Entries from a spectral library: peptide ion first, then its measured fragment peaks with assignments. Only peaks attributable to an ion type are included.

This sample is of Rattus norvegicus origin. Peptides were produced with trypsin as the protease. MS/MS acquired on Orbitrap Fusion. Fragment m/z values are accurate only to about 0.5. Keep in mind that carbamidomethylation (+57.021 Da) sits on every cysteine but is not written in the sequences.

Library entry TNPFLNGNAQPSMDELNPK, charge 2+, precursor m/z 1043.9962
216.2 [56] [b2] 226.2 [18] [y2-H2O] 244.2 [64] [y2] 313.1 [23] [b3] 340.2 [29] [y3-H2O]
358.3 [39] [y3] 460.2 [18] [b4] 471.2 [19] [y4] 600.3 [16] [y5] 670.3 [17] [b6-NH3]
697.4 [19] [y6-H2O] 846.5 [35] [y7] 1030.6 [100] [y9] 1141.6 [31] [y10-NH3]
Chance of being right: 99%